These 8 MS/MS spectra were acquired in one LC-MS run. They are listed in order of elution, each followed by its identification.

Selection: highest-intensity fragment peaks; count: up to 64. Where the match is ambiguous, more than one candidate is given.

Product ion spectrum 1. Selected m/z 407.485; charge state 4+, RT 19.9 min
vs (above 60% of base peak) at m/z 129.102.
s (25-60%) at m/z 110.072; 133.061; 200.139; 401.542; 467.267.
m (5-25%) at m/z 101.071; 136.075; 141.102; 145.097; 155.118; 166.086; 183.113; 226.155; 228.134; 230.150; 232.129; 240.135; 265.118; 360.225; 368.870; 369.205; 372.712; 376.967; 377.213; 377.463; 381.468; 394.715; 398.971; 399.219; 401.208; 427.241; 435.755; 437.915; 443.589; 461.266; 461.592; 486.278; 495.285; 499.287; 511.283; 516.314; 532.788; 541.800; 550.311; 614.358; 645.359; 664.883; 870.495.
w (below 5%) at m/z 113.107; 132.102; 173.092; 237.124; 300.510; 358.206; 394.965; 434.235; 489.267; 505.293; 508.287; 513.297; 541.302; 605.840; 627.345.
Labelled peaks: 133.061: y1 +N; 232.129: y2 +V; 360.225: y3 +K; 230.150: y4++ +V; 516.314: y5 +G; 645.359: y6 +E; 870.495: y8 +PK; 435.755: y8++; 486.278: y9++ +T; 550.311: y10++ +Q; 614.358: y11++ +K; 664.883: y12++ +T; 443.589: y12+++; 467.267: y13+++ +A; 228.134: b2 +NL; 499.287: y5-NH3; 627.345: y6-H2O; 427.241: y8-NH3++; 541.302: y10-H2O++; 541.800: y10-NH3++; 605.840: y11-NH3++; 511.283: b5-NH3; 200.139: a2; 358.206: int(TKQ); 101.071: immonium Q
Assignment: NLATKQTPKEGVKVN
Probability: 99%

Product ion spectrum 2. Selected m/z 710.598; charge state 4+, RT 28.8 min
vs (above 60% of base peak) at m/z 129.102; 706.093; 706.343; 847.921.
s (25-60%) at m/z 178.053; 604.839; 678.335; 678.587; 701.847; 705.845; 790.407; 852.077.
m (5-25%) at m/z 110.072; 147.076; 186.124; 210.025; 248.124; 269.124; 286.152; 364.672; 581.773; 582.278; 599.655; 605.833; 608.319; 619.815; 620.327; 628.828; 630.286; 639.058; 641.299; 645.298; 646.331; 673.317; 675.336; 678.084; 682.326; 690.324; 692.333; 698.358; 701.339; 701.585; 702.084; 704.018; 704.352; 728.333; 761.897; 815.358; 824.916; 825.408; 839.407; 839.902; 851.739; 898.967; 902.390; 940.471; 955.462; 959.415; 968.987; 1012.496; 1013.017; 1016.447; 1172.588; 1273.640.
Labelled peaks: 604.839: y10++; 761.897: y13++ +QGE; 790.407: y14++ +G; 847.921: y15++ +N[+0.9840]; 608.319: y16+++ +K; 940.471: y17++ +G; 968.987: y18++ +G; 646.331: y18+++; 1012.496: y19++ +S; 675.336: y19+++; 704.352: y20+++ +S; 851.739: y25+++; 639.058: y25++++; 678.084: y26++++ +R; 286.152: b2 +ER; 641.299: b6; 728.333: b7 +S; 364.672: b7++; 815.358: b8 +S; 902.390: b9 +S; 959.415: b10 +G; 1016.447: b11 +G; 630.286: b13++ +KN[+0.9840]; 839.407: y15-NH3++; 269.124: b2-NH3; 705.845: precursor-H2O++++; 706.093: precursor-NH3++++; 186.124: int(GK); 110.072: immonium H; 678.335: y26++++ isotope; 678.587: y26++++ 2nd isotope; 706.343: precursor-NH3++++ isotope; 839.902: y15-NH3++ isotope; 852.077: y25+++ isotope
Assignment: ERPSGNSSSGGKN[+0.9840]GQGEPARVRC[+57.0215]SHLL picked at isotope +1
Probability: 90%

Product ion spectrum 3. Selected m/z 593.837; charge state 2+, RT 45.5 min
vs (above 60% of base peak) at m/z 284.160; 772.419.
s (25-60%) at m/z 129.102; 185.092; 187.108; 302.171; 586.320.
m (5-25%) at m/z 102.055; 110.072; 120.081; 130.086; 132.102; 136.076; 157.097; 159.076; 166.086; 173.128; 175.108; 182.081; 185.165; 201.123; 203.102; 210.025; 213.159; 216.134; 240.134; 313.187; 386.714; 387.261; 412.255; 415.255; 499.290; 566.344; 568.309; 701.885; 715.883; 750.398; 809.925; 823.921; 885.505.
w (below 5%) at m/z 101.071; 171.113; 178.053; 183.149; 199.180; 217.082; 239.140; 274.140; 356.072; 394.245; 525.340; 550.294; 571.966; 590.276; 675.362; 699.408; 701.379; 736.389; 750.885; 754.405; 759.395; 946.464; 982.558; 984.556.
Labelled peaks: 187.108: y2 +PA; 274.140: y3 +S; 675.362: y7; 772.419: y8 +P; 386.714: y8++; 885.505: y9 +I; 203.102: b2 +TT; 302.171: b3 +V; 415.255: b4 +I; 754.405: y8-H2O; 185.092: b2-H2O; 284.160: b3-H2O; 982.558: b10-H2O; 175.108: a2; 387.261: a4; 173.128: int(TV-CO); 185.165: int(VI-CO); 201.123: int(TV); 213.159: int(VI); 216.134: int(SK); 313.187: int(PSK); 412.255: int(PSKV); 499.290: int(PSKVS); 586.320: int(PSKVSS)
Assignment: TTVIPSKVSSPA
Probability: 99%

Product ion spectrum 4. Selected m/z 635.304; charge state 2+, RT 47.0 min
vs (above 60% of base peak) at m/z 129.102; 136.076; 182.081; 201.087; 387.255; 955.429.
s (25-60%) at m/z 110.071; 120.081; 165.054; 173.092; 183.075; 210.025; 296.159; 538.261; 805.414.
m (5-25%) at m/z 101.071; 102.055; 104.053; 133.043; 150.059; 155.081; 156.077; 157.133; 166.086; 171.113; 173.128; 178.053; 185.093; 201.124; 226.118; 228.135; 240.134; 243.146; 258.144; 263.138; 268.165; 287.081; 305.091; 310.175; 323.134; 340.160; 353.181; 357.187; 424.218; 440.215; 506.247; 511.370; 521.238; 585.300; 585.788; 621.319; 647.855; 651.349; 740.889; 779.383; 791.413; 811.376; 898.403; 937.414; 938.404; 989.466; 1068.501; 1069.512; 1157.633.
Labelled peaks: 182.081: y1 +Y; 310.175: y2 +K; 424.218: y3 +N; 538.261: y4 +N; 651.349: y5 +L; 811.376: y6 +C[+57.0215]; 898.403: y7 +S; 955.429: y8 +G; 201.087: b2 +EA; 521.238: y4-NH3; 937.414: y8-H2O; 938.404: y8-NH3; 183.075: b2-H2O; 296.159: b3-H2O; 353.181: b4-H2O; 440.215: b5-H2O; 1069.512: b10-H2O; 102.055: a1; 173.092: a2; 171.113: int(LG); 228.135: int(LN); 240.134: int(LGS-H2O); 243.146: int(NK); 258.144: int(LGS); 287.081: int(GSC[+57.0215]-H2O); 305.091: int(GSC[+57.0215]); 357.187: int(NNK); 133.043: immonium C(cam); 136.076: immonium Y
Assignment: EALGSC[+57.0215]LNNKY picked at isotope +1
Probability: 99%

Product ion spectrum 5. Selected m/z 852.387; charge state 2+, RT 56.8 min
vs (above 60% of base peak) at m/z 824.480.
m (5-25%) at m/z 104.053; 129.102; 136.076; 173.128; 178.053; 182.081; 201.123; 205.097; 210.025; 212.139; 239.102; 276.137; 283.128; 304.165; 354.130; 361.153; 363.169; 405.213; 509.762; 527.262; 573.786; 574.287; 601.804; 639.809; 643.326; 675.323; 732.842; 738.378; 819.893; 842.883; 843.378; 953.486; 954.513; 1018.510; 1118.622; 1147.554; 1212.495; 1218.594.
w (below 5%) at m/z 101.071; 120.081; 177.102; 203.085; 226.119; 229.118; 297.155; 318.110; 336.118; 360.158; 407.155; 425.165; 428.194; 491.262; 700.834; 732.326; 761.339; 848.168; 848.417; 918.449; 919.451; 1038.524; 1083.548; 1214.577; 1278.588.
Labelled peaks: 182.081: y1 +Y; 239.102: y2 +G; 354.130: y3 +D; 425.165: y4 +A; 276.137: b2 +M[+15.9949]K; 363.169: b3 +S; 491.262: b4 +K; 918.449: b9; 573.786: b11++ +VE; 732.326: b14++ +MAD; 336.118: y3-H2O; 407.155: y4-H2O; 212.139: b2-CH4SO; 842.883: precursor-NH3++; 226.119: int(PGA); 297.155: int(PGAA); 318.110: int(MAD); 360.158: int(MVE); 428.194: int(PGAAM); 527.262: int(PGAAMV); 104.053: immonium M; 136.076: immonium Y; 574.287: b11++ isotope; 843.378: precursor-NH3++ isotope; 919.451: b9 isotope
Assignment: M[+15.9949]KSKPGAAMVEMADGY picked at isotope +2
Probability: 99%

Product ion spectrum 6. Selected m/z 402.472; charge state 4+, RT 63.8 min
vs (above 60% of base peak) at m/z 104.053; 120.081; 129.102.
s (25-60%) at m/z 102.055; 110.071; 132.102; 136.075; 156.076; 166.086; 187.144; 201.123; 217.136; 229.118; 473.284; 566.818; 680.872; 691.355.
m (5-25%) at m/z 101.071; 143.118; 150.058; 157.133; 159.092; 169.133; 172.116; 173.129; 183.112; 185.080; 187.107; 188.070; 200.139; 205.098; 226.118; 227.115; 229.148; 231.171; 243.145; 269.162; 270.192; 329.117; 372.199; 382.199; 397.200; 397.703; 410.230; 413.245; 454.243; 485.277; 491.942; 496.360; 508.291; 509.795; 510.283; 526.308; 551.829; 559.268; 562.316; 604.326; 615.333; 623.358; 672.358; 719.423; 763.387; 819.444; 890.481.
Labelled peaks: 132.102: y1 +L; 473.284: y4 +GQR; 604.326: y5 +M; 691.355: y6 +S; 819.444: y7 +K; 410.230: y7++; 890.481: y8 +A; 509.795: y9++ +K; 566.818: y10++ +N; 623.358: y11++ +L; 680.872: y12++ +D; 454.243: y12+++; 491.942: y13+++ +L; 397.200: b11+++; 270.192: y2-H2O; 672.358: y12-NH3++; 217.136: a2; 101.071: immonium Q; 104.053: immonium M
Assignment: MLDLNKAKSMGQRL picked at isotope +2
Probability: 99%

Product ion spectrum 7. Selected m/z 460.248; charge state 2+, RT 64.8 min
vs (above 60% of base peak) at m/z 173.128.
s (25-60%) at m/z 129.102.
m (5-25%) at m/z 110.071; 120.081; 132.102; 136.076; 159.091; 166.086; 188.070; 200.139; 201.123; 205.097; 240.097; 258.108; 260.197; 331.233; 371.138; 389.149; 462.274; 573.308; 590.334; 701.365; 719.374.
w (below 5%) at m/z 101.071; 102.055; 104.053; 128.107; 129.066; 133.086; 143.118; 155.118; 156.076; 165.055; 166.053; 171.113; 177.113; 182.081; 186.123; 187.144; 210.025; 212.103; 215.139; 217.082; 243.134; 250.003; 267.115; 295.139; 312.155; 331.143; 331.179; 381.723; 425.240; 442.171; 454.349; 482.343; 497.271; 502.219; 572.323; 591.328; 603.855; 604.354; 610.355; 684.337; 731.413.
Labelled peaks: 132.102: y1 +L; 260.197: y2 +K; 331.233: y3 +A; 462.274: y4 +M; 590.334: y5 +Q; 719.374: y6 +E; 201.123: b2 +SL; 573.308: y5-NH3; 701.365: y6-H2O; 312.155: b3-H2O; 173.128: a2; 200.139: int(AK); 215.139: int(LE-CO); 240.097: int(EQ-H2O); 243.134: int(LE); 258.108: int(EQ); 331.143: int(QMA); 331.179: int(MAK); 371.138: int(EQM-H2O); 389.149: int(EQM); 101.071: immonium Q; 102.055: immonium E; 104.053: immonium M
Assignment: SLEQMAKL
Probability: 99%

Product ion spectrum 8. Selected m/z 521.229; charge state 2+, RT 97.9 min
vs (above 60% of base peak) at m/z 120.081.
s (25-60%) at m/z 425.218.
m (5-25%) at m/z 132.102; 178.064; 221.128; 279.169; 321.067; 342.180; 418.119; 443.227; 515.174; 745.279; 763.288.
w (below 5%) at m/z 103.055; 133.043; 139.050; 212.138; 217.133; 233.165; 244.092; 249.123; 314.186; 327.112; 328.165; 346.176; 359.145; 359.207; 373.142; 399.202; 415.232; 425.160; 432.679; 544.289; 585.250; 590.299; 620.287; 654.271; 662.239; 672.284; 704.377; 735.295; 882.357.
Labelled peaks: 132.102: y1 +L; 279.169: y2 +F; 321.067: b2 +C[+57.0215]C[+57.0215]; 418.119: b3 +P; 515.174: b4 +P; 662.239: b5 +F; 763.288: b6 +T; 745.279: b6-H2O; 133.043: a1; 735.295: a6; 221.128: int(FT-CO); 249.123: int(FT); 328.165: int(PFT-H2O); 342.180: int(PPF); 346.176: int(PFT); 443.227: int(PPFT); 590.299: int(PPFTF); 120.081: immonium F
Assignment: C[+57.0215]C[+57.0215]PPFTFL
Probability: 99%

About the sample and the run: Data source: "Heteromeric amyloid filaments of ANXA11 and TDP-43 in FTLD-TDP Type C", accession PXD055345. The sample comes from Homo sapiens. Sample conditions: material: prefrontal cortex, sarkosyl-insoluble filament extract; clinical group: FTLD-TDP type C; extract: sarkosyl-insoluble, chymotrypsin digest; fraction: 2. Digestion was done with chymotrypsin. Instrument and fragmentation method: Q Exactive Plus, HCD.